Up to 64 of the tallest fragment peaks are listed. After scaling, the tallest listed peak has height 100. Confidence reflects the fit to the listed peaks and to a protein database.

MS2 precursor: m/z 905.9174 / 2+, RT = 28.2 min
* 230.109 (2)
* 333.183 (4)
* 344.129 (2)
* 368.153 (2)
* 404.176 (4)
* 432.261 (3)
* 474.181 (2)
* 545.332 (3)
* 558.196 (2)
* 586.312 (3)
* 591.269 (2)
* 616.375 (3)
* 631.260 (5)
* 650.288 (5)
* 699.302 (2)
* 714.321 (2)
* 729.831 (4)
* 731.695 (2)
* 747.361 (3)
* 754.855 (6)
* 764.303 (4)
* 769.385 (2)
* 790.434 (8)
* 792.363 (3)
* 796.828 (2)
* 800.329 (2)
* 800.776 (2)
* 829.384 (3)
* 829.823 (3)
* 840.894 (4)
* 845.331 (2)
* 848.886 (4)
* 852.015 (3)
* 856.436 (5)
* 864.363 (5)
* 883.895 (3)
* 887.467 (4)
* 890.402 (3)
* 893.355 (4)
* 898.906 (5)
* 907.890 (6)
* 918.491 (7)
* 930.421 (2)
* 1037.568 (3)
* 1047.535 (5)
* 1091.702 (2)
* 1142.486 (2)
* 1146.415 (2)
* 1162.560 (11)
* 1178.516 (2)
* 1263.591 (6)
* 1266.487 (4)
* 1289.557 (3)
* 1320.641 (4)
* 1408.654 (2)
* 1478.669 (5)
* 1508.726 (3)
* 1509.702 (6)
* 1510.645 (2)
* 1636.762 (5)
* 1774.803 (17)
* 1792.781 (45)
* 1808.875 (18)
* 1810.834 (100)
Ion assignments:
  333.183 y(3)
  432.261 y(4)
  545.332 y(5)
  616.375 y(6)
  790.434 y(8)
  918.491 y(9)
  1047.535 y(10)
  1162.560 y(11)
  1320.641 y(13)
  1508.726 y(15)
  754.855 y(15)++
  404.176 b(4)
  764.303 b(8)
  893.355 b(9)
  1266.487 b(13)
  1478.669 b(15)
  1636.762 b(17)
  474.181 b(5)-NH3
  631.260 b(7)-H2O
  1810.834 p
Leading candidate: SSQTSGTN[+0.9840]EQSSAIVSAR (near certain)
Calculated monoisotopic mass: 1809.8341 Da; From protein: General vesicular transport factor p115 (USO1, O60763); Taxon: Homo sapiens; Neutral mass: 1809.820 Da

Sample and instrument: The sample was taken from Homo sapiens. Recorded for this sample: material: esophageal biopsy. The digesting enzyme was trypsin. For these measurements the instrument was timsTOF Pro 2.